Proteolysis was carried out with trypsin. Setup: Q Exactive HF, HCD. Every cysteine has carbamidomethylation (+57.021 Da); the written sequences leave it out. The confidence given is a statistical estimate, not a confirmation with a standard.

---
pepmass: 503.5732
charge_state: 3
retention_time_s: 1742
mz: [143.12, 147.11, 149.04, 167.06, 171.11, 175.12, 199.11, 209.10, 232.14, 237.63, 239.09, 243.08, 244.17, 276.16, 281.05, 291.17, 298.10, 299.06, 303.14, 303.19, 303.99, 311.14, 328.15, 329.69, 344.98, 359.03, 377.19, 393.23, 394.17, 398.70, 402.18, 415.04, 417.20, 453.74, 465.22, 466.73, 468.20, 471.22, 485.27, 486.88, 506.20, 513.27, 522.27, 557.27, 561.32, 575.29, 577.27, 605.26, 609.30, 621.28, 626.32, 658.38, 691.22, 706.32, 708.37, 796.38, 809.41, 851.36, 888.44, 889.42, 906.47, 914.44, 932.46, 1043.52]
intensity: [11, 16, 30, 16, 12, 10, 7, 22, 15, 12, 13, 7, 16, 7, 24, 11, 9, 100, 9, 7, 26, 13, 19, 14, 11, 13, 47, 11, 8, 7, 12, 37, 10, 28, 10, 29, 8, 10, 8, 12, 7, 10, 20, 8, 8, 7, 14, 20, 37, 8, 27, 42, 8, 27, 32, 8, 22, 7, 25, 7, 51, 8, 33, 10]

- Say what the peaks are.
  y1 +K 147.11
y2 +E 276.16
y5 +SVV 561.32
y6 +P 658.38
y6^2 329.69
y8 +DD 888.44
b3 +RYG 377.19
b4^2 +P 237.63
b5 +M[+15.9949] 621.28
b5^2 311.14

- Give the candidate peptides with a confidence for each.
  {"RYGPM[+15.9949]DDPSVVEK": "99%"}
Probably mixed in: VCHAHPTVSEAFR, charge 3, m/z 504.25; its peaks: y1 175.12, y3 393.23, b4 468.20, y4 522.27, b5 605.26, y5 609.30, y6 708.37, y7 809.41, y8 906.47